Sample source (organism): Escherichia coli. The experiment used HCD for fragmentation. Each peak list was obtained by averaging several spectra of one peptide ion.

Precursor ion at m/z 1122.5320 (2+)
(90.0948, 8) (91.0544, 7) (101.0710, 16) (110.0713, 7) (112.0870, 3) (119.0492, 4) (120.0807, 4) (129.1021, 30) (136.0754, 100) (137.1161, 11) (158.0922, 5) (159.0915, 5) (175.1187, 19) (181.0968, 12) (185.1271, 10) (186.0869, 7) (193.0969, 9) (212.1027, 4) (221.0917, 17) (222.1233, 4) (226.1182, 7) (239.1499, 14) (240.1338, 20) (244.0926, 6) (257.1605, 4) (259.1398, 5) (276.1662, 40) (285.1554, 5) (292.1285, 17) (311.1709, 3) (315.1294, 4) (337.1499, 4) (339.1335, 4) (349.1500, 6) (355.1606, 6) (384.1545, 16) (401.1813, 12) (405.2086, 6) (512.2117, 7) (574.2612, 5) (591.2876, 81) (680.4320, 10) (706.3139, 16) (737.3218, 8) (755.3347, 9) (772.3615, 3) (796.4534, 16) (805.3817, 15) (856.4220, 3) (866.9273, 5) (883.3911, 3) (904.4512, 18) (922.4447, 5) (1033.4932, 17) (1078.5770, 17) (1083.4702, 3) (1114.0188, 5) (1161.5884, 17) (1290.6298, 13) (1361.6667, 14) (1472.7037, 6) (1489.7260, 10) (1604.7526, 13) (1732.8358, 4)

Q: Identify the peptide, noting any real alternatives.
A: YGYQKDQAEKEVVDWETR - 0.99

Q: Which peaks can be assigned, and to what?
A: {"imm(Y)": 136.0754, "y4": 591.2876, "y2": 276.1662, "y1": 175.1187, "y7": 904.4512, "int YQ": 292.1285, "y9": 1161.5884, "b2": 221.0917, "y8": 1033.4932, "b3": 384.1545, "y5": 706.3139, "imm(Q)": 101.0710, "y6": 805.3817, "y11": 1361.6667, "y13": 1604.7526, "y10": 1290.6298, "int VDW": 401.1813, "y12": 1489.7260, "b6": 755.3347, "a2": 193.0969, "b6-H2O": 737.3218, "b4": 512.2117, "y12-NH3": 1472.7037, "int DQ": 244.0926, "y3": 405.2086, "int GYQ": 349.1500, "y1-NH3": 158.0922, "y15-NH3 2+": 922.4447, "y2-NH3": 259.1398, "y14 2+": 866.9273, "y4-NH3": 574.2612, "precursor-NH3 2+": 1114.0188, "imm(W)": 159.0915, "int QK": 257.1605, "y14": 1732.8358, "int DQA": 315.1294, "b7": 883.3911, "b9": 1083.4702, "imm(R-NH3)": 112.0870}

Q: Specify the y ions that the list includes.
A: y1, y2, y3, y4, y5, y6, y7, y8, y9, y10, y11, y12, y13 and y14.

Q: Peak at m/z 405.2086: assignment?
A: The peak at m/z 405.2086 is assigned to y3, which represents the last 3 residues (ETR), charge 1+.

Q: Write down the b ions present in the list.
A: b2, b3, b4, b6, b7 and b9.